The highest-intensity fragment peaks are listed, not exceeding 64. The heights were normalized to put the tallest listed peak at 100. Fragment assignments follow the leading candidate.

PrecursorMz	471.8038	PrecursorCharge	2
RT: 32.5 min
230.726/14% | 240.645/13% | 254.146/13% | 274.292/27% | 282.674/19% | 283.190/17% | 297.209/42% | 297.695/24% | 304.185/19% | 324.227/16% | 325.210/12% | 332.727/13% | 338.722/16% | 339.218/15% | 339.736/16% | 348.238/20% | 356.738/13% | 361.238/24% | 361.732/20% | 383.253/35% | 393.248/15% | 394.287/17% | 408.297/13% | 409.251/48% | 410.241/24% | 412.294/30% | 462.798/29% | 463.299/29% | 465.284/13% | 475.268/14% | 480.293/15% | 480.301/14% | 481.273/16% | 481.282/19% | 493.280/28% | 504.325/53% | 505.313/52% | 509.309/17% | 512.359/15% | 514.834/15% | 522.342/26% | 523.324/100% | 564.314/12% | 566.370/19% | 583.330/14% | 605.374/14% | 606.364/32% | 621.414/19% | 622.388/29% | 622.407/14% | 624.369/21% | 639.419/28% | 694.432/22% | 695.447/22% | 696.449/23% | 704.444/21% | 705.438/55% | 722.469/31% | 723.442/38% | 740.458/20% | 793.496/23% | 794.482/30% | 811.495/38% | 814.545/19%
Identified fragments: y3 304.185 | y8 814.545 | b6 639.419 | b7 740.458 | b8 811.495 | b4-H2O 409.251 | b4-NH3 410.241 | b5-H2O 522.342 | b5-NH3 523.324 | b6-H2O 621.414 | b6-NH3 622.388 | b7-H2O 722.469 | b7-NH3 723.442 | b7-H2O++ 361.732 | b8-H2O 793.496 | b8-NH3 794.482 | prec-H2O++ 462.798 | prec-NH3++ 463.299
Suggested sequence: QGLKLVTAL
Assignment confidence: good
Modifications: none
Molecular formula: C43H79N11O12
Calculated monoisotopic mass: 941.5910 Da
Mass error: +2.2 ppm
Bonds covered: 4 of 8
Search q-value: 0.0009

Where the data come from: Sampled organism(s): Mus musculus. Sample details: material: plasma; extract: endogenous peptide extract. The experiment did not involve protease digestion of the sample. Recorded on timsTOF HT.